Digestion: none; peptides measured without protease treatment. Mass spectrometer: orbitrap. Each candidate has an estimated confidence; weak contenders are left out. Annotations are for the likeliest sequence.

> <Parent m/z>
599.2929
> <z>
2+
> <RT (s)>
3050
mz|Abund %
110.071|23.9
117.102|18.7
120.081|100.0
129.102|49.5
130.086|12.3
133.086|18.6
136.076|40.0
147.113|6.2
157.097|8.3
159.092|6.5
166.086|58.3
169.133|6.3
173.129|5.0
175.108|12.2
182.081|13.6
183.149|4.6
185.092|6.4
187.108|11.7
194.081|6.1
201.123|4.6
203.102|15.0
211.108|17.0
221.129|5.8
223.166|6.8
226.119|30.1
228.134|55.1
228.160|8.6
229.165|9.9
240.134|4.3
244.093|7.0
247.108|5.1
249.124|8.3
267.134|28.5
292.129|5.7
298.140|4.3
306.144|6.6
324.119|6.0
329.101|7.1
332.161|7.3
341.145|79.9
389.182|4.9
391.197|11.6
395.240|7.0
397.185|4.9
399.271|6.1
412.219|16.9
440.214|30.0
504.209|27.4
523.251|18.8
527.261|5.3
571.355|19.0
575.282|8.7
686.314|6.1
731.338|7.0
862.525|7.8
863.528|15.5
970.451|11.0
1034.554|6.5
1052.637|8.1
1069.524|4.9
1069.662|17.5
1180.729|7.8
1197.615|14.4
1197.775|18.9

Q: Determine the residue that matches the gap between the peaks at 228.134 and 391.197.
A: Measured gap 163.063 versus residue mass 163.063: a match to tyrosine (Y).

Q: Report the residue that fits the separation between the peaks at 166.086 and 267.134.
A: Gap: 101.048 | Match: threonine (T) | Residue mass: 101.048

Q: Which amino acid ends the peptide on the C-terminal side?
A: Phenylalanine [F].

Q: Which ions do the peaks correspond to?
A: y1 +F (166.086); y2 +T (267.134); y8 (970.451); b2 +VQ (228.134); b3 +Y (391.197); b6 +PQD (731.338); y2-H2O (249.124); b2-NH3 (211.108); int. PQD (341.145); int. QYP (389.182); int. PQDV (440.214); int. YPQD (504.209); imm. F (120.081); imm. Y (136.076)

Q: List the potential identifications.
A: VQYPQDVTTF
Confidence in the match: very strong

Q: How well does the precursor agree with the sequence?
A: Expected m/z 599.2930; deviation -0.1 ppm.

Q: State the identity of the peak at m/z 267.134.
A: The peak at m/z 267.134 is the ion y2, which here means the last 2 residues (TF), charge 1+.

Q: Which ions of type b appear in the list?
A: b2, b3 and b6.